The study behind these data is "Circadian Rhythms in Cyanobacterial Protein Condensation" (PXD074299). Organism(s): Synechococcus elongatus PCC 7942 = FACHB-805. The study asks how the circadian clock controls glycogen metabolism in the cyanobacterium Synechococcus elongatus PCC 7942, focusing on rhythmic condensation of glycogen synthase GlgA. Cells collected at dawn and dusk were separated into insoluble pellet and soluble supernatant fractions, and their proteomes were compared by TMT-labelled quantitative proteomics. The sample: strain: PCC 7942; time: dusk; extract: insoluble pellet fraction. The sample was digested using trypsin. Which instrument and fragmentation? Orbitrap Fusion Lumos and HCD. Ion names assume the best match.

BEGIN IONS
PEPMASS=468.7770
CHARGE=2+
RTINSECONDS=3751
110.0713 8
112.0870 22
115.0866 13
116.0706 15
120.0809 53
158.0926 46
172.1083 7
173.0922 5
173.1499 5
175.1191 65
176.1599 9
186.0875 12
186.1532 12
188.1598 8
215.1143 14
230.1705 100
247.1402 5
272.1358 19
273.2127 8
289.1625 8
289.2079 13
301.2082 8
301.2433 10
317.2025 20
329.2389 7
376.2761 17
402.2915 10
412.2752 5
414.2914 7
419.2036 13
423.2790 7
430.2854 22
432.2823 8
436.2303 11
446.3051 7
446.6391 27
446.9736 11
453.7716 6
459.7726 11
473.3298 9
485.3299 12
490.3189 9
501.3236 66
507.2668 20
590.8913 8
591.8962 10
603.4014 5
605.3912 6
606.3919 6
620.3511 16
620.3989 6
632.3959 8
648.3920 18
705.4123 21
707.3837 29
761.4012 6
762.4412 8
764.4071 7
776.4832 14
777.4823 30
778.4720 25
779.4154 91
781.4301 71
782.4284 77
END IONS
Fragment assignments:
ion	m/z
y1 +R	175.1191
y3 +GG	289.1625
y4 +F	436.2303
y5 +A	507.2668
y6 +L	620.3511
b1 +[TMT6plex]-S	317.2025
b2 +L	430.2854
b3 +A	501.3236
b4 +F	648.3920
b5 +G	705.4123
b6 +G	762.4412
y1-NH3	158.0926
y2-NH3	215.1143
y3-NH3	272.1358
y4-NH3	419.2036
b2-H2O	412.2752
a1	289.2079
a2	402.2915
a3	473.3298
a4	620.3989
parent-H2O(2+)	459.7726
imm(R-NH3)	112.0870
imm(F)	120.0809
cleaved tag	230.1705
Proposed sequence: [TMT6plex]-SLAFGGR, 99%
Modifications: a TMT 6/10/11-plex tag on the N-terminus
Formula: C39[13C]4H70N11[15N]O11
Cleavages seen: 6 of 6